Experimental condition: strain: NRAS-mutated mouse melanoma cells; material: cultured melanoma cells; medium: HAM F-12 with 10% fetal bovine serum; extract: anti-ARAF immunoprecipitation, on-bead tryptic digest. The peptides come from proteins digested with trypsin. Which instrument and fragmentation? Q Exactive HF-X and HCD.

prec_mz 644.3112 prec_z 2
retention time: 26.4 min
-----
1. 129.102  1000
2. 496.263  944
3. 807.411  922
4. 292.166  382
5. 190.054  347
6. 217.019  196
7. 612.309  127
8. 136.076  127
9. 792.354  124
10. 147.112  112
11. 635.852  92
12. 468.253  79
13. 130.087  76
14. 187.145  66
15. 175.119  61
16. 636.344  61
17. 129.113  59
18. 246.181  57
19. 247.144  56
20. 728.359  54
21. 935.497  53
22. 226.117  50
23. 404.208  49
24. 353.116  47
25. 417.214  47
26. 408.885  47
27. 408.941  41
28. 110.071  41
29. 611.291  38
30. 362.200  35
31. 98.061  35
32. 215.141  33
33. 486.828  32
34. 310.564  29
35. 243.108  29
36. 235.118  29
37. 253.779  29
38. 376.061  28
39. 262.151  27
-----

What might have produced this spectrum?
[Acetyl]-M[Oxidation]YKPVDPHSR (confidence 0.99)

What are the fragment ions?
imm(H) 110.07
imm(R) 129.11
imm(Y) 136.08
y1 175.12
b1 190.05
PH internal 235.12
y2 262.15
YK internal 292.17
b2 353.12
y7^2 404.21
b3-CH4SO 417.21
y8^2 468.25
y4 496.26
y5 611.29
precursor-CH4SO^2 612.31
b6-CH4SO 728.36
b6 792.35
y7 807.41
y8 935.50

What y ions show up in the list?
y1, y2, y4, y5, y7 and y8.

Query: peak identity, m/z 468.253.
m/z 468.253 is y8^2: the last 8 residues (KPVDPHSR), charge 2+.

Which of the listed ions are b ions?
b1, b2 and b6.